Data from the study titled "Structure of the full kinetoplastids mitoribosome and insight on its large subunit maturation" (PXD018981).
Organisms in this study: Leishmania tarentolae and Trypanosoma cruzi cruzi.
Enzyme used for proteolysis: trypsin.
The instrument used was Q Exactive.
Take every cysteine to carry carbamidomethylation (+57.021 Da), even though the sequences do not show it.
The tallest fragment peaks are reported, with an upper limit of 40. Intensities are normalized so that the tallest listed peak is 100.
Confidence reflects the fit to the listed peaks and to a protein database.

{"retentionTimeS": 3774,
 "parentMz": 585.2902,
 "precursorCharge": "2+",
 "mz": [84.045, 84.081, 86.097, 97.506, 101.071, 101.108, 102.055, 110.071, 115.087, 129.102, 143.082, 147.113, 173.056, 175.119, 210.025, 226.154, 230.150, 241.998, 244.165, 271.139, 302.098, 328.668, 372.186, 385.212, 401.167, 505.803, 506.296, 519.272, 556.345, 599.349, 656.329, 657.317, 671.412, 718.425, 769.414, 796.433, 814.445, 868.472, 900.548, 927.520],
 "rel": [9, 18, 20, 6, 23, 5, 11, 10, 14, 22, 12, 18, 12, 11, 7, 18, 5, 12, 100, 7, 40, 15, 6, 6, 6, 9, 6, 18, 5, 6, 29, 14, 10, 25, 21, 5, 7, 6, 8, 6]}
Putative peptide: DGEVLHNVMR
Est. probability: 99%
Modifications: none; Monoisotopic mass: 1168.5659 Da; Precursor error: -0.0 ppm; Cleavages seen: 6 of 9; Measured neutral mass: 1168.566 Da; Order not shown by the fragments: D1-G2, N7-M9
Peak assignments:
175.119 → y1
519.272 → y4
656.329 → y5
328.668 → y5²⁺
769.414 → y6
385.212 → y6²⁺
173.056 → b2
302.098 → b3
401.167 → b4
84.045 → immonium E-H2O
86.097 → immonium L/I
102.055 → immonium E
110.071 → immonium H